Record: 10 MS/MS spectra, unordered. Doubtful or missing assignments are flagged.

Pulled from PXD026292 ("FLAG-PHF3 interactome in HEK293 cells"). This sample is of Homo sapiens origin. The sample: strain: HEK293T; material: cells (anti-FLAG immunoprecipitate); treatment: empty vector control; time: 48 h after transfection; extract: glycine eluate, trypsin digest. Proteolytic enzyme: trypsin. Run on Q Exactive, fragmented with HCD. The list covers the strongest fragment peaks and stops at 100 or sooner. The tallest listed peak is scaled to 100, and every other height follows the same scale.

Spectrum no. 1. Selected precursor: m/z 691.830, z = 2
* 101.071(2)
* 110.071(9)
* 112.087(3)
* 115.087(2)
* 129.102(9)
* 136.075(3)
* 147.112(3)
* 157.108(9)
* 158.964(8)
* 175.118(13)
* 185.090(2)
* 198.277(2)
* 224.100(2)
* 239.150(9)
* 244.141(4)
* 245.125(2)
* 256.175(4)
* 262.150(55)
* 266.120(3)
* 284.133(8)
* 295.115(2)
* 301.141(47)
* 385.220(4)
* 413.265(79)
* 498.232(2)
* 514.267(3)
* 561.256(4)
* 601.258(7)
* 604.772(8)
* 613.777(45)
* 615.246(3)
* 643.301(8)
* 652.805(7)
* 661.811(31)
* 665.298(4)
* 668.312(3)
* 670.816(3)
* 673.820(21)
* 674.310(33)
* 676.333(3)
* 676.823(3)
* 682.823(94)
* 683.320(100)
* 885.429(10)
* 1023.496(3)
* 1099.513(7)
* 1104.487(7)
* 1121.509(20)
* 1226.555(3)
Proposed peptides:
1. VREEEIEVDSR with a sodium ion in place of a proton (+21.982 Da) (unlocalised): 90%
Peaks accounted for:
- immonium R-NH3, 112.087
- y1-H2O, 157.108
- y1, 175.118
- b2-NH3, 239.150
- y2-H2O, 244.141
- y2-NH3, 245.125
- b2, 256.175
- y2, 262.150
- b3, 385.220
- y4, 498.232
- b4, 514.267
- b9++, 561.256
- b10++, 604.772
- b5, 643.301
- parent-H2O++, 682.823
- parent-NH3++, 683.320
- b7, 885.429
- b9-NH3, 1104.487
- b9, 1121.509

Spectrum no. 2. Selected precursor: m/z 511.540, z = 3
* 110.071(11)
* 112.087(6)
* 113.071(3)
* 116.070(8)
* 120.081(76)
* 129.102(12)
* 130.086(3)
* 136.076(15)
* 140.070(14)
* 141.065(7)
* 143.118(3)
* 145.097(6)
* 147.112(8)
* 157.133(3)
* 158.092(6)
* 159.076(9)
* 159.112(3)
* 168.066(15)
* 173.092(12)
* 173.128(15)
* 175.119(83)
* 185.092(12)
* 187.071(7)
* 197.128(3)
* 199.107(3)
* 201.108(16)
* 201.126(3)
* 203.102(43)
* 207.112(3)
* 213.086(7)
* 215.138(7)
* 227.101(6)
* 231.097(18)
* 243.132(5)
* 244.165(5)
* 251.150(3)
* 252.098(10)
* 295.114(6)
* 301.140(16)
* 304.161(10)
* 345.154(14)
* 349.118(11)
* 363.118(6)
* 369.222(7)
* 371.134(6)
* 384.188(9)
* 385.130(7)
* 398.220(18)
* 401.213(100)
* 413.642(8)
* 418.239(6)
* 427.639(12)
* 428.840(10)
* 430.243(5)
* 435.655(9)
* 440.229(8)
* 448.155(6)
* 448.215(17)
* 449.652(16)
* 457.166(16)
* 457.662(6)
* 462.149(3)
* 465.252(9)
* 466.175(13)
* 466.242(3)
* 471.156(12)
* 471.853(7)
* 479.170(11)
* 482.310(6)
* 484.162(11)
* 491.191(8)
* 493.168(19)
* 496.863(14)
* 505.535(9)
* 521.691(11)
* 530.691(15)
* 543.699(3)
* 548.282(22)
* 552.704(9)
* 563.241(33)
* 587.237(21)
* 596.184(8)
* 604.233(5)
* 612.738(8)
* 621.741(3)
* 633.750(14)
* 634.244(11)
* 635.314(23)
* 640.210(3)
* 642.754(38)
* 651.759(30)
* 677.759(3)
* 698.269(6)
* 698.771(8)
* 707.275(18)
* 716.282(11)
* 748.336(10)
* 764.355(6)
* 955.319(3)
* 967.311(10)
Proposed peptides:
1. TEELEEESFPER with a calcium ion in place of two protons (+37.947 Da); the site is not settled: 90%
Peaks accounted for:
- immonium R-NH3, 112.087
- immonium F, 120.081
- y1-NH3, 158.092
- y1, 175.119
- internal PE-CO, 199.107
- y3++, 201.108
- a2, 203.102
- b2-H2O, 213.086
- internal EL-CO, 215.138
- internal PE, 227.101
- b2, 231.097
- internal EL, 243.132
- y2, 304.161
- y3-NH3, 384.188
- y3, 401.213
- parent-H2O+++, 505.535
- y8-H2O++, 521.691
- y8++, 530.691
- y4, 548.282
- y9++, 587.237
- y5, 635.314
- b5, 640.210
- y10-H2O++, 642.754
- y10++, 651.759
- y11-H2O++, 707.275
- y11++, 716.282
- y6, 764.355
- b8-H2O, 967.311

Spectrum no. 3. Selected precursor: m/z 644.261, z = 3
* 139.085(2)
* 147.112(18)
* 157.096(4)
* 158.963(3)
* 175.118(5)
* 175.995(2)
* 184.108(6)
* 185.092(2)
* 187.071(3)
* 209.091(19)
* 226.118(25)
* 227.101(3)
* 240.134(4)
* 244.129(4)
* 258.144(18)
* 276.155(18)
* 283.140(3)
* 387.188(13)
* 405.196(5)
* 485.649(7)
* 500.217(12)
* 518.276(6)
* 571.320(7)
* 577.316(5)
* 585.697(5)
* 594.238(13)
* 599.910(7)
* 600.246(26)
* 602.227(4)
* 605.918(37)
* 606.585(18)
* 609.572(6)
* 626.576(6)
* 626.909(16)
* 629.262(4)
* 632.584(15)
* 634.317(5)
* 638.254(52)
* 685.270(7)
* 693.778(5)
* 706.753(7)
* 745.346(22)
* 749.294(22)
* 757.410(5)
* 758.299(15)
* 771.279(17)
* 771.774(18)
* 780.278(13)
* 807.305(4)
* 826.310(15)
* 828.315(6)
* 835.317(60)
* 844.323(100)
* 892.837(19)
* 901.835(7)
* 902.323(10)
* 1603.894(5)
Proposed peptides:
1. DKGDEEEEGEEKLEEK, carrying a calcium ion in place of two protons (+37.947 Da) at an undetermined site: 90%
Peaks accounted for:
- y1, 147.112
- internal EG, 187.071
- b2-H2O, 226.118
- b2-NH3, 227.101
- b2, 244.129
- y2-H2O, 258.144
- y2, 276.155
- b3-H2O, 283.140
- y3-H2O, 387.188
- y3, 405.196
- y8++, 500.217
- y4, 518.276
- y15+++, 605.918
- y10++, 629.262
- parent-H2O+++, 638.254
- y11-NH3++, 685.270
- y11++, 693.778
- y12-H2O++, 749.294
- y6-H2O, 757.410
- y12++, 758.299
- y13-NH3++, 807.305
- b14++, 828.315
- y14-H2O++, 835.317
- y14++, 844.323
- b15++, 892.837

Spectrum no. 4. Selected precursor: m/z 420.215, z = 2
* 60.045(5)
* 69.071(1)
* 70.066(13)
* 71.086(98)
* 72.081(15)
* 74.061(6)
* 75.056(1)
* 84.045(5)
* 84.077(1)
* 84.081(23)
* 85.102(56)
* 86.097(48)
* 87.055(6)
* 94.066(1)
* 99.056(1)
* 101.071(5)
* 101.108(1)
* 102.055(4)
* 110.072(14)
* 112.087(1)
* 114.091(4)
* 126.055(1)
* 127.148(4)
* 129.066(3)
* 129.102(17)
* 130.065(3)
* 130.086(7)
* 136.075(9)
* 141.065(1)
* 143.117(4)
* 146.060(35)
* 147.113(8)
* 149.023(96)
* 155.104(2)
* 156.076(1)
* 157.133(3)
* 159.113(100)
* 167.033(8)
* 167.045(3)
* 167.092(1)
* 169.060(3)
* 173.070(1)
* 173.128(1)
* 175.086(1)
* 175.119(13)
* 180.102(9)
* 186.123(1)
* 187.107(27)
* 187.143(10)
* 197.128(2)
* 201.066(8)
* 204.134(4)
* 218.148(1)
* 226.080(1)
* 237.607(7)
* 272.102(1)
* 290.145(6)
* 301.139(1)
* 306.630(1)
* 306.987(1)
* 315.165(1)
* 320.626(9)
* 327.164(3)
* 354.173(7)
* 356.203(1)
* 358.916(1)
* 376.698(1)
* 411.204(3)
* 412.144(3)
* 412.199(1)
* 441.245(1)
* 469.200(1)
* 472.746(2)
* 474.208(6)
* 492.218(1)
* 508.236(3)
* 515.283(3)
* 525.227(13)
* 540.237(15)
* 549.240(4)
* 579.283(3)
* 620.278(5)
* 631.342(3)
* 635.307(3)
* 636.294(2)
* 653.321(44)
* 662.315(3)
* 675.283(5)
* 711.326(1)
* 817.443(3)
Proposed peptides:
1. SVLADQGK and a sodium ion in place of a proton (+21.982 Da), position not fixed by the fragments: 90%
Peaks accounted for:
- a1, 60.045
- immonium V, 72.081
- immonium Q-NH3, 84.045
- immonium K-NH3, 84.081
- immonium L/I, 86.097
- immonium Q, 101.071
- immonium K, 101.108
- y1-H2O, 129.102
- y1-NH3, 130.086
- y1, 147.113
- a2, 159.113
- y2-H2O, 186.123
- b2, 187.107
- y2, 204.134
- y3-NH3, 315.165
- y6++, 327.164
- y7++, 376.698
- parent-H2O++, 411.204
- y4, 469.200
- b5, 508.236
- y5, 540.237
- y6-H2O, 635.307
- b6, 636.294
- y6, 653.321

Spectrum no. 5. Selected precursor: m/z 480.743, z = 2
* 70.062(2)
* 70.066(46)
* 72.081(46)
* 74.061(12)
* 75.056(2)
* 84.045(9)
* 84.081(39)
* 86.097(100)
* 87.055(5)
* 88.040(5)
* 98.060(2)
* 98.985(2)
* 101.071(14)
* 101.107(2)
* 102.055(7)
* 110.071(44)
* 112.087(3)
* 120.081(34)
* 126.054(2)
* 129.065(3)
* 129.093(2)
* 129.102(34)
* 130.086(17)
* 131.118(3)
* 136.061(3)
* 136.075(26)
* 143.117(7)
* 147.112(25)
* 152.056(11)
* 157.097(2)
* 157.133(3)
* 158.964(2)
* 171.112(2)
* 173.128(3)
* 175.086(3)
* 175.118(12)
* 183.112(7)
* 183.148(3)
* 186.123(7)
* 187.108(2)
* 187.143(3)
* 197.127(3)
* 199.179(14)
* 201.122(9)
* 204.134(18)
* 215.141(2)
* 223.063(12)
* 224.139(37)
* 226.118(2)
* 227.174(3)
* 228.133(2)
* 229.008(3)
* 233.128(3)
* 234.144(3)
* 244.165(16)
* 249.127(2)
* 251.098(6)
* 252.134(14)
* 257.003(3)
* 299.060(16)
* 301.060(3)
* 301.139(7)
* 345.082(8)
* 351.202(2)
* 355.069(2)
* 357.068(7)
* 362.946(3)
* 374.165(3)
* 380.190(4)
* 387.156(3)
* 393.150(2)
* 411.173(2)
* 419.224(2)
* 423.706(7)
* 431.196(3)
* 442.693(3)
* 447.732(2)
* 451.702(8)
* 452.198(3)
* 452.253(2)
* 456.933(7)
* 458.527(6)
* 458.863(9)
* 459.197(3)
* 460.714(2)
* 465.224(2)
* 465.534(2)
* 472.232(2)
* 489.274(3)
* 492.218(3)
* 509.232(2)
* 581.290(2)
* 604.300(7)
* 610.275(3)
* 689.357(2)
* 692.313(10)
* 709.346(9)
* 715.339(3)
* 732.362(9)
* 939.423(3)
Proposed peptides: no peptide assigned

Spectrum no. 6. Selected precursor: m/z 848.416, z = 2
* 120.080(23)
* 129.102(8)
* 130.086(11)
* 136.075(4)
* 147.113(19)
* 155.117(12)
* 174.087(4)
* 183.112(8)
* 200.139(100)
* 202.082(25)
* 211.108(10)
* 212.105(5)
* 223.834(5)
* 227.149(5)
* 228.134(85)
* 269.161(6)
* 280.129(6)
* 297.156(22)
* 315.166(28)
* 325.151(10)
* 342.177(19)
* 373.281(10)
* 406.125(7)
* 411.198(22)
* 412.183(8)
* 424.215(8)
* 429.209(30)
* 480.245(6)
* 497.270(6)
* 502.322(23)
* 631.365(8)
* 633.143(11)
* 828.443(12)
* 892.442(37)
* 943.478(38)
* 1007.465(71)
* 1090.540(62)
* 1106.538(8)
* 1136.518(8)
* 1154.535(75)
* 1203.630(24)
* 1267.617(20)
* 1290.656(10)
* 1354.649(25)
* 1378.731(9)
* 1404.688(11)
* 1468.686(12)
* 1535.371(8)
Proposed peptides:
1. NLNSLFN(+0.98)NM(+15.99)EELIK: 98%
Peaks accounted for:
- immonium F, 120.080
- y1-H2O, 129.102
- y1-NH3, 130.086
- y1, 147.113
- internal NS-CO, 174.087
- a2, 200.139
- internal NS, 202.082
- b2-NH3, 211.108
- b2, 228.134
- internal LNS-H2O, 297.156
- internal LNS, 315.166
- b3-NH3, 325.151
- b3, 342.177
- y3, 373.281
- internal M(+15.99)EE, 406.125
- b4-H2O, 411.198
- b4-NH3, 412.183
- b4, 429.209
- y4, 502.322
- y5, 631.365
- y7-CH4SO, 828.443
- y7, 892.442
- y8, 1007.465
- y9-CH4SO, 1090.540
- y9-H2O, 1136.518
- y9, 1154.535
- y10-CH4SO, 1203.630
- y10, 1267.617
- y11-CH4SO, 1290.656
- y11, 1354.649
- y12-CH4SO, 1404.688
- y12, 1468.686

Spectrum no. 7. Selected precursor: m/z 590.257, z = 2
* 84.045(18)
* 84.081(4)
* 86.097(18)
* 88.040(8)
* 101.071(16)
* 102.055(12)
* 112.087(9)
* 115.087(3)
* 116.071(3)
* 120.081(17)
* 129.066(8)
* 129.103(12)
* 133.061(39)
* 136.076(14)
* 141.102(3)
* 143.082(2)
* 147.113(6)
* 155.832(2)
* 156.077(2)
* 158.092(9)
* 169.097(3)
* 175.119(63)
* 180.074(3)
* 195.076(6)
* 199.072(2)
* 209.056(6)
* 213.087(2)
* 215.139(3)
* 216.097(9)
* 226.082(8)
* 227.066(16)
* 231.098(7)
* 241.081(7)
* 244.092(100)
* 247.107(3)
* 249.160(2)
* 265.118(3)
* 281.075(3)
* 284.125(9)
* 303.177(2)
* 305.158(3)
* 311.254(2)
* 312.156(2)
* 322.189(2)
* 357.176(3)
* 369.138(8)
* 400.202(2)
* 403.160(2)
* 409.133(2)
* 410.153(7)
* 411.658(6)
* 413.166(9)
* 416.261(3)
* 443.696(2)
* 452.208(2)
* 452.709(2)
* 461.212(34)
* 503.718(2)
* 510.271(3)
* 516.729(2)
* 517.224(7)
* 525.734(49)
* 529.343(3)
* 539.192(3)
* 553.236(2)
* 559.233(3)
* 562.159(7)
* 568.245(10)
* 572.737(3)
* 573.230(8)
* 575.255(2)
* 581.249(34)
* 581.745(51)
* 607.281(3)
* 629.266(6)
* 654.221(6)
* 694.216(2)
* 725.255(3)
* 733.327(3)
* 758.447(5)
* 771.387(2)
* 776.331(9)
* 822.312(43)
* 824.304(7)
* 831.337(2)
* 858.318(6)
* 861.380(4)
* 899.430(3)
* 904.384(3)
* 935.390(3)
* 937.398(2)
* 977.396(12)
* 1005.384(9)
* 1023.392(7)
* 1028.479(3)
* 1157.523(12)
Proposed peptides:
1. EEQFNSTFR with a sodium ion in place of a proton (+21.982 Da); the site is not settled: 90%
Peaks accounted for:
- immonium E-H2O, 84.045
- immonium Q, 101.071
- immonium E, 102.055
- immonium R-NH3, 112.087
- immonium F, 120.081
- y1-NH3, 158.092
- y1, 175.119
- b2, 281.075
- y2-NH3, 305.158
- y2, 322.189
- b3, 409.133
- y4, 510.271
- parent-H2O++, 581.249
- parent-NH3++, 581.745
- y5-NH3, 607.281
- y6, 771.387
- b7, 858.318
- y7, 899.430
- a8, 977.396
- b8, 1005.384
- y8, 1028.479

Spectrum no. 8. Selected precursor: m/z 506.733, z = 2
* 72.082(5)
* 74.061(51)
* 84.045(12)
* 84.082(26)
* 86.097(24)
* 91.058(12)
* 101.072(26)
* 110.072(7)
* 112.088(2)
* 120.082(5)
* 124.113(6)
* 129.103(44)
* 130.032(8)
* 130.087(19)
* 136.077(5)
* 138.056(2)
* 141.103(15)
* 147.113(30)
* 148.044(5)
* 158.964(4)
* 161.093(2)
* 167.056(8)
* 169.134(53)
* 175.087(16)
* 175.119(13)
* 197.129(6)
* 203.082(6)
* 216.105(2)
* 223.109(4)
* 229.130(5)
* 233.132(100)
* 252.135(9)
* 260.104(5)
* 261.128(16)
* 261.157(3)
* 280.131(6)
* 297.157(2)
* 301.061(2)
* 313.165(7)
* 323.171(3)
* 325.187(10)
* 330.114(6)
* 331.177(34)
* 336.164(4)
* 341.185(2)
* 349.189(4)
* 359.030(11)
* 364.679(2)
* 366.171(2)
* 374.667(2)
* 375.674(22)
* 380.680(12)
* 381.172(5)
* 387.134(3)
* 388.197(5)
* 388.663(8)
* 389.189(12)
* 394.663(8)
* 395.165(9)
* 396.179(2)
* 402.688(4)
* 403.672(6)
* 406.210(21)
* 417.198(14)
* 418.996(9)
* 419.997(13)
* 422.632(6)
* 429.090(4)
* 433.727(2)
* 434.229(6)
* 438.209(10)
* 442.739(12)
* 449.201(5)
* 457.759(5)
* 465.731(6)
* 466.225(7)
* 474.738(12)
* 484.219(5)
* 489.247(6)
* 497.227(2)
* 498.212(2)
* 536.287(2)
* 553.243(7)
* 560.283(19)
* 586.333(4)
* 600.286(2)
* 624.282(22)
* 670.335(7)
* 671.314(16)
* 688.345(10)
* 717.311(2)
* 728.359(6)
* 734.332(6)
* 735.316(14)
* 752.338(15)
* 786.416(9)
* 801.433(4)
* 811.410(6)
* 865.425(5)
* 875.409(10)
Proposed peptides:
1. M(+15.99)LQAMGW(+31.99)K: 45%
2. M(+15.99)LQAM(+31.99)GWK: 40%
Peaks accounted for under the best match:
- immonium Q-NH3, 84.045
- immonium K-NH3, 84.082
- immonium L/I, 86.097
- immonium Q, 101.072
- y1-H2O, 129.103
- y1-NH3, 130.087
- y1, 147.113
- b2-CH4SO, 197.129
- a2, 233.132
- b2, 261.128
- b3-CH4SO, 325.187
- b3, 389.189
- parent-CH4SO++, 474.738
- parent-NH3++, 498.212
- y4, 553.243
- y5, 624.282
- y6-NH3, 735.316
- y6, 752.338
- y7, 865.425

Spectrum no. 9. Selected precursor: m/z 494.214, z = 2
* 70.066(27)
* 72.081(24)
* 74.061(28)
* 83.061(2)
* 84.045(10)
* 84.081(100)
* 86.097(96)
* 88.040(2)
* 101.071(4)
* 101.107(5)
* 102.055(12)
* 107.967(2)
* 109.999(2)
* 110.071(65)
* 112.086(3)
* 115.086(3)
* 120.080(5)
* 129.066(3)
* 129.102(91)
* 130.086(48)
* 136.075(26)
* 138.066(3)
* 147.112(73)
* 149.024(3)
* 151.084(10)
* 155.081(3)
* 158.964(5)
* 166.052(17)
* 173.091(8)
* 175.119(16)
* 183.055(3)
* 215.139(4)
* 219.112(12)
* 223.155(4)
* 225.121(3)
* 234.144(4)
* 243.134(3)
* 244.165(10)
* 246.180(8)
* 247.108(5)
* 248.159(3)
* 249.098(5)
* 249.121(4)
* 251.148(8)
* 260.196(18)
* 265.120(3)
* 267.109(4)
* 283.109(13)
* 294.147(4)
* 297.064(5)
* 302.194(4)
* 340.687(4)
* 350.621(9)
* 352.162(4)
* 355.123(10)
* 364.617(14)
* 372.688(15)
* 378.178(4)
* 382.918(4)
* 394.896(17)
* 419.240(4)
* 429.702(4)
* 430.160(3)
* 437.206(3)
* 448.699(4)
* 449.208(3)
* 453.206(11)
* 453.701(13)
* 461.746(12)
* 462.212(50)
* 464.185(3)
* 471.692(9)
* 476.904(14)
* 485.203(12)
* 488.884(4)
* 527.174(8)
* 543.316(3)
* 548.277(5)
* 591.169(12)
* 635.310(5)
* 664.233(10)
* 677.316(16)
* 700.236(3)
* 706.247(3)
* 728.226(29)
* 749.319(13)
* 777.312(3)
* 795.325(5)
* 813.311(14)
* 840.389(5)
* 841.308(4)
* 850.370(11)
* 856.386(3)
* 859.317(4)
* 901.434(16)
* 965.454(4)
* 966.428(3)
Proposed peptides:
1. M(+15.99)YEEHLK, carrying a sodium ion in place of a proton (+21.982 Da) at an undetermined site: 90%
Peaks accounted for:
- immonium E-H2O, 84.045
- immonium K-NH3, 84.081
- immonium L/I, 86.097
- immonium K, 101.107
- immonium E, 102.055
- immonium H, 110.071
- y1-H2O, 129.102
- y1-NH3, 130.086
- immonium Y, 136.075
- y1, 147.112
- b2-CH4SO, 247.108
- y2, 260.196
- a2, 283.109
- b5++, 364.617
- parent-CH4SO++, 462.212
- parent-H2O++, 485.203
- b4-CH4SO, 527.174
- y4, 548.277
- b4, 591.169
- b5-CH4SO, 664.233
- y5, 677.316
- a5, 700.236
- b5, 728.226
- b6-CH4SO, 777.312
- a6, 813.311
- y6, 840.389
- b6, 841.308

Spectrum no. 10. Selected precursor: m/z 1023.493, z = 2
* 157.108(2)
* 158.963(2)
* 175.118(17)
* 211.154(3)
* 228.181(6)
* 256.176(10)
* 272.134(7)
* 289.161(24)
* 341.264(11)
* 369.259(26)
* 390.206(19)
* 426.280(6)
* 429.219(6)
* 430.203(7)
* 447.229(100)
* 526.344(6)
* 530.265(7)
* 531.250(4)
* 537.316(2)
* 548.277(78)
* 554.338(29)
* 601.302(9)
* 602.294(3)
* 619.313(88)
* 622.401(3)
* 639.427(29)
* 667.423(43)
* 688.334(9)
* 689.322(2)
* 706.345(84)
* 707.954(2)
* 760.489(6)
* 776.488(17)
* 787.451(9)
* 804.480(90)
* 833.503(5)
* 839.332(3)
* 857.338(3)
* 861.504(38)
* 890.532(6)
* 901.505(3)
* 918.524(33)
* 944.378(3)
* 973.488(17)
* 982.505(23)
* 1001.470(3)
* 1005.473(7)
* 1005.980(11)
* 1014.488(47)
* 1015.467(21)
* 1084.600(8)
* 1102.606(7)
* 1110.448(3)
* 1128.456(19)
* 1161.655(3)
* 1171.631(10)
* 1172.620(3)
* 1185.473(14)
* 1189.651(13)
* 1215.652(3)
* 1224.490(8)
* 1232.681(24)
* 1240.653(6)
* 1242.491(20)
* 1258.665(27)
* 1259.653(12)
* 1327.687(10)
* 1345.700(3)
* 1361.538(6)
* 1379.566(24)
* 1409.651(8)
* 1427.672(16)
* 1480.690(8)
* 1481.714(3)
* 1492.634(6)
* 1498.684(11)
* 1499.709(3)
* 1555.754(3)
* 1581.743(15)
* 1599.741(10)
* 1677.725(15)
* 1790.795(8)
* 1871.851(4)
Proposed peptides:
1. RVLGQLHGGPSSC(+47.98)SATGTNR: 90%
Peaks accounted for:
- y1-H2O, 157.108
- y1, 175.118
- a2, 228.181
- b2, 256.176
- y2-NH3, 272.134
- y2, 289.161
- a3, 341.264
- b3, 369.259
- y3, 390.206
- b4, 426.280
- y4-H2O, 429.219
- y4-NH3, 430.203
- y4, 447.229
- a5, 526.344
- y5-H2O, 530.265
- y5-NH3, 531.250
- b5-NH3, 537.316
- y5, 548.277
- b5, 554.338
- y6-H2O, 601.302
- y6, 619.313
- a6, 639.427
- b6, 667.423
- y7-H2O, 688.334
- y7-NH3, 689.322
- y7, 706.345
- a7, 776.488
- b7-NH3, 787.451
- b7, 804.480
- a8, 833.503
- y8-H2O, 839.332
- y8, 857.338
- b8, 861.504
- a9, 890.532
- b9-NH3, 901.505
- b9, 918.524
- y9, 944.378
- parent-H2O++, 1014.488
- b11-H2O, 1084.600
- b11, 1102.606
- y11-H2O, 1110.448
- y11, 1128.456
- b12-H2O, 1171.631
- b12-NH3, 1172.620
- y12, 1185.473
- y13-H2O, 1224.490
- y13, 1242.491
- y14-H2O, 1361.538
- y14, 1379.566
- b14-H2O, 1409.651
- b14, 1427.672
- b15-H2O, 1480.690
- y15, 1492.634
- b16-H2O, 1581.743
- b16, 1599.741
- y17, 1677.725
- y18, 1790.795
- b19, 1871.851